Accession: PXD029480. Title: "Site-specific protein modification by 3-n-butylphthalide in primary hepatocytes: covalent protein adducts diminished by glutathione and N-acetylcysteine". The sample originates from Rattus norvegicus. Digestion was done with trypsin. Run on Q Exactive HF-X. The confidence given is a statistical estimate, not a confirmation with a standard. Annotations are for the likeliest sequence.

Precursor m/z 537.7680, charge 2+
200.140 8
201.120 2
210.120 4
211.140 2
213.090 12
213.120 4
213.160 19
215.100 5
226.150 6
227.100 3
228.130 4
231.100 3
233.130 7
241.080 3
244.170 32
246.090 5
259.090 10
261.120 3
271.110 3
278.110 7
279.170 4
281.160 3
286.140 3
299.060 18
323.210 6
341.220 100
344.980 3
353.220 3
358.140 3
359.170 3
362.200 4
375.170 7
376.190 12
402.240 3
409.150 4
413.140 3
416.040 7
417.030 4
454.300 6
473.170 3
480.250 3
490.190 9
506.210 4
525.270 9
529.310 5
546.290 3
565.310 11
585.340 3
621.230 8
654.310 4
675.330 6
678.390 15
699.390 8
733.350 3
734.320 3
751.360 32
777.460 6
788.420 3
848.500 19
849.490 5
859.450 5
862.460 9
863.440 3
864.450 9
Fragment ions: 244.170: y2+ +PK; 341.220: y3+ +P; 454.300: y4+ +L; 585.340: y5+ +M; 699.390: y6+ +N; 862.460: y7+ +Y; 480.250: y8++ +P; 213.090: b2+ +DP; 490.190: b4+ +YN; 621.230: b5+ +M; 734.320: b6+ +L; 323.210: y3-H2O+; 358.140: b3-H2O+; 473.170: b4-NH3+; 375.170: PYN internal; 506.210: PYNM internal
Candidate: DPYNMLPPK (99%)
Calculated monoisotopic mass: 1073.5216 Da; From protein: Cytochrome c oxidase subunit 5B, mitochondrial (Cox5b, P12075); Location: 60-68; Order taken from the database: P8-K9